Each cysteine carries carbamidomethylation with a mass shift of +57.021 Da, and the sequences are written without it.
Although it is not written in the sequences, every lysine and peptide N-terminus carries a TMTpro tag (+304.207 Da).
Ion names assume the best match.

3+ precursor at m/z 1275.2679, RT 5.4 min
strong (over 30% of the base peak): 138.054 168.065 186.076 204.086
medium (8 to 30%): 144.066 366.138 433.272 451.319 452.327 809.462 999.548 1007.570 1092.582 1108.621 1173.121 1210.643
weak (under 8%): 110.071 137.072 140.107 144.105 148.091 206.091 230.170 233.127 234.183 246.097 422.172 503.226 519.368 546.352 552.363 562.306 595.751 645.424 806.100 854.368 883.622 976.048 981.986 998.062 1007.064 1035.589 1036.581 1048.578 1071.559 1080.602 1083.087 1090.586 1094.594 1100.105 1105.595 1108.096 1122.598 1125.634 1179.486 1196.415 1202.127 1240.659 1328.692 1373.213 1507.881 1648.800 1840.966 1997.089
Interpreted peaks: HexNAc fragment = 138.054; HexNAc fragment = 144.066; HexNAc-2H2O = 168.065; HexNAc-H2O = 186.076; HexNAc = 204.086; HexHexNAc = 366.138; b1 = 433.272; y1 = 451.319; b2 = 546.352; y2 = 552.363; b3 = 645.424; Y0^2 = 1007.064; b6 = 1035.589; b7-NH3 = 1105.595; Y1^2 = 1108.621; b7 = 1122.598; y7 = 1125.634
Leading candidate: QIVENFSPNQTK, glycosylated (about 1810 Da of glycan, composition uncertain), taking the precursor as the M+1 isotope peak
Est. probability: 0.90
Neutral mass: 3822.782 Da

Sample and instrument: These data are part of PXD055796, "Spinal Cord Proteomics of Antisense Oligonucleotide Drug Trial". Origin (species): Homo sapiens. The sample: run type: fraction series; material: spinal cord tissue; extract: high-pH reversed-phase peptide fraction; fraction: 86. Digestion protease: trypsin. The measurements used Orbitrap Astral as the mass spectrometer and HCD for fragmentation.